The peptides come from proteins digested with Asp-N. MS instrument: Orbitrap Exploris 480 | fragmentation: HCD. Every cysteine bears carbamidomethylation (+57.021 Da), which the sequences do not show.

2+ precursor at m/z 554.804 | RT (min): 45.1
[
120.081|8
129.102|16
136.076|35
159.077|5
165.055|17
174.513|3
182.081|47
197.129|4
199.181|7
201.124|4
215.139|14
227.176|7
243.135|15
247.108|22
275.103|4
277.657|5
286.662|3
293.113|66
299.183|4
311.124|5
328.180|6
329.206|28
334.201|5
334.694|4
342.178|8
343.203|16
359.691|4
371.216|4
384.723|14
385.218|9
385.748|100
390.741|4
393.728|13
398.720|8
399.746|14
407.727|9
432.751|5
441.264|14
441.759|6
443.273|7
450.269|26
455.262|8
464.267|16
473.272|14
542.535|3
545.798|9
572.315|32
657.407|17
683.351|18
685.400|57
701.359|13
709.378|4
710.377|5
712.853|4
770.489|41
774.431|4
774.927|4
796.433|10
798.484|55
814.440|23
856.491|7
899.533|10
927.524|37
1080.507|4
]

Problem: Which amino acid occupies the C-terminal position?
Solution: Y, tyrosine.

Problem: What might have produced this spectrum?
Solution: ASRKELLEY
Probability correct: 99%

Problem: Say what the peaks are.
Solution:
136.076,imm(Y)
159.077,b2
182.081,y1
199.181,internal-LL-CO
215.139,internal-EL-CO
227.176,internal-LL
243.135,internal-EL
277.657,b5-H2O^2
286.662,b5^2
293.113,y2-H2O
311.124,y2
334.201,b6-H2O^2
334.694,b6-NH3^2
343.203,b6^2
390.741,b7-H2O^2
399.746,b7^2
443.273,b4
455.262,b8-H2O^2
464.267,b8^2
545.798,precursor-H2O^2
572.315,b5
657.407,a6
685.400,b6
770.489,a7
798.484,b7
899.533,a8
927.524,b8

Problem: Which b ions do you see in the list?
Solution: b2, b4, b5, b6, b7 and b8.